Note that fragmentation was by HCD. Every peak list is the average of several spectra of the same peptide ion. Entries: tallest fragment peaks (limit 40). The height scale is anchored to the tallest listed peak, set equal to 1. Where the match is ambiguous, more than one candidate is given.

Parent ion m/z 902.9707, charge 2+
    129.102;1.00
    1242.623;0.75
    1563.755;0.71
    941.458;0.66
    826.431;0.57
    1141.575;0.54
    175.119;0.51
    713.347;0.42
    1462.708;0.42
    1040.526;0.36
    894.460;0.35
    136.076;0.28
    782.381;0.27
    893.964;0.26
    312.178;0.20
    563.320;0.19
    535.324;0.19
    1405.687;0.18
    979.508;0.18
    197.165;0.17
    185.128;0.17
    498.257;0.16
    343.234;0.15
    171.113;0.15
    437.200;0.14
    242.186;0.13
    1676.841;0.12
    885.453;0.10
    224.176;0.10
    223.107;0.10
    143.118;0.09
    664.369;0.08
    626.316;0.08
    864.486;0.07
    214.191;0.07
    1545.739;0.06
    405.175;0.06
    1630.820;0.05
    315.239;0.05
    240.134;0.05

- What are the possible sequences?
  1. KITGYTTVDISQWHR (confidence 0.99)

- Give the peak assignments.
  175.119 [y1], 312.178 [y2], 498.257 [y3], 626.316 [y4], 713.347 [y5], 826.431 [y6], 941.458 [y7], 1040.526 [y8], 1141.575 [y9], 1242.623 [y10], 1405.687 [y11], 1462.708 [y12], 1563.755 [y13], 782.381 [y13²⁺], 1676.841 [y14], 242.186 [b2], 343.234 [b3], 563.320 [b5], 664.369 [b6], 864.486 [b8], 979.508 [b9], 1630.820 [b14], 1545.739 [y13-H2O], 224.176 [b2-H2O], 214.191 [a2], 315.239 [a3], 535.324 [a5], 893.964 [p-H2O²⁺], 894.460 [p-NH3²⁺], 136.076 [imm. Y]

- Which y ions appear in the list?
  y1, y2, y3, y4, y5, y6, y7, y8, y9, y10, y11, y12, y13 and y14.